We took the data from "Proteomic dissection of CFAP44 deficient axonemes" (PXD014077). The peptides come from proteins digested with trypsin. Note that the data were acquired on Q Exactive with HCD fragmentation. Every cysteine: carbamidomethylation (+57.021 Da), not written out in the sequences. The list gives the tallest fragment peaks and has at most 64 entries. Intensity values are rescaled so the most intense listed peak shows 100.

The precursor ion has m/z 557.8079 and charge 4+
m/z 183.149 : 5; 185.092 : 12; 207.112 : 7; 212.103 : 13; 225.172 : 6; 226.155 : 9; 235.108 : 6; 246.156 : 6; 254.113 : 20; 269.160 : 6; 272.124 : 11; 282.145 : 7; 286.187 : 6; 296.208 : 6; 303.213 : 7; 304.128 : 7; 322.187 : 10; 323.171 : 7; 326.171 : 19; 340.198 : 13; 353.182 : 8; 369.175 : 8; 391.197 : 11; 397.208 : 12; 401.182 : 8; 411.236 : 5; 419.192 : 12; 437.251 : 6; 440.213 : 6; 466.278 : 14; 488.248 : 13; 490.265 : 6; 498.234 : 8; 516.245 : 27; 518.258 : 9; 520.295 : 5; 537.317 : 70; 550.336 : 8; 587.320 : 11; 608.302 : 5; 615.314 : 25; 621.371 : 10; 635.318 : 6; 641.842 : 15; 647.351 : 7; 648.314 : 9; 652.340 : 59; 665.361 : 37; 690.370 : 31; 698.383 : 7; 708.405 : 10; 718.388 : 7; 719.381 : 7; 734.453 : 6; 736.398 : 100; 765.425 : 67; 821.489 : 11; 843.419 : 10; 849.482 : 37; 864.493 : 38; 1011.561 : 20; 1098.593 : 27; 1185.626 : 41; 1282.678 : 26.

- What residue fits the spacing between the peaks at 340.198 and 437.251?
  A gap of 97.053 fits proline (P), residue mass 97.053.

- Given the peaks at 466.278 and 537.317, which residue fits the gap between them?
  The distance between the peaks is 71.039, which fits the residue mass of alanine (A), 71.037.

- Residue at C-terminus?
  Residue: arginine (R).

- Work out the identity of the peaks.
  303.213: y2 +KR
466.278: y3 +Y
537.317: y4 +A
269.160: y4^2
652.340: y5 +D
765.425: y6 +L
864.493: y7 +V
1011.561: y8 +F
1098.593: y9 +S
1185.626: y10 +S
1282.678: y11 +P
641.842: y11^2
690.370: y12^2 +P
226.155: b2 +KP
340.198: b3 +N
437.251: b4 +P
550.336: b5 +L
665.361: b6 +D
736.398: b7 +A
849.482: b8 +L
286.187: y2-NH3
635.318: y5-NH3
322.187: b3-H2O
323.171: b3-NH3
647.351: b6-H2O
718.388: b7-H2O
708.405: a7
821.489: a8
185.092: int(PS)
207.112: int(SF-CO)
212.103: int(PN)
235.108: int(SF)
254.113: int(PSS-H2O)
272.124: int(PSS)
282.145: int(PPS)
326.171: int(PLD)
369.175: int(PPSS)
397.208: int(PLDA)
419.192: int(PSSF)
440.213: int(NPLD)
516.245: int(PPSSF)
518.258: int(PSSFV)
608.302: int(PNPLDA)
615.314: int(PPSSFV)

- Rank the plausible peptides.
  KPNPLDALPPSSFVLDAYKR [99%]

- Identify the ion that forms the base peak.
  It is b7 at m/z 736.398: the first 7 residues (KPNPLDA), charge 1+.

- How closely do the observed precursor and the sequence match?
  The deviation from the calculated m/z of 557.8073 is +1.1 ppm.

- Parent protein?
  Elongation factor-1 gamma (LMXM_09_0970, E9AMU9), residues 248 to 267.